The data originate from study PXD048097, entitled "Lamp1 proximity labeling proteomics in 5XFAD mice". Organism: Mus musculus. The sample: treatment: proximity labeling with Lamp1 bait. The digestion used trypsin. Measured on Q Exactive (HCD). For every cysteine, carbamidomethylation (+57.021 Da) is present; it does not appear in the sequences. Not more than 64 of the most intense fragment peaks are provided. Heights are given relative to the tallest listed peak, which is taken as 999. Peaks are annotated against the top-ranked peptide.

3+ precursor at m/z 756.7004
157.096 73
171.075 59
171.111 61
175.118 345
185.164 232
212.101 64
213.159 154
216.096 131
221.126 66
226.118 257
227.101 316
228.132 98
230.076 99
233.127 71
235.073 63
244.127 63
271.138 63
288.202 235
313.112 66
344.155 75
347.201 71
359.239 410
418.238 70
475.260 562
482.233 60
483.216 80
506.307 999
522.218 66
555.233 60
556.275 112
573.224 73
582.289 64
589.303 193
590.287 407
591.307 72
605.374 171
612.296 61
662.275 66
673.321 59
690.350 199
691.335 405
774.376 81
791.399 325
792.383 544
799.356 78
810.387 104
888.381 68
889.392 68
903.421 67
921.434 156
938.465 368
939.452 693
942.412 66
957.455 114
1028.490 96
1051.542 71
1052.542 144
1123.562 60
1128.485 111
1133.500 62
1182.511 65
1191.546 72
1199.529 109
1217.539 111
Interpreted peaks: y(1) at 175.118, a(2) at 185.164, int NP at 212.101, b(2) at 213.159, int ATA-H2O at 226.118, int ND at 230.076, int ATA at 244.127, int NGTA at 344.155, y(3) at 347.201, y(4) at 418.238, y(5) at 475.260, b(5) at 556.275, y(6) at 590.287, y(7)-H2O at 673.321, y(7) at 691.335, y(8)-H2O at 774.376, y(8) at 792.383, b(7)-NH3 at 799.356, y(9)-H2O at 921.434, y(9) at 939.452, y(10) at 1052.542, y(11) at 1123.562, b(11)-NH3 at 1128.485, b(12)-NH3 at 1199.529
Putative peptide: IVNDNPYGNGTAIFTTN[+0.9840]GATAR
Estimated probability: 60%
Runners-up: IVNDNPYGN[+0.9840]GTAIFTTNGATAR (30%)
Localization is not certain.
Protein match: Methylmalonate-semialdehyde/malonate-semialdehyde dehydrogenase [acylating], mitochondrial (Aldh6a1, Q9EQ20); Observed mass: 2267.079 Da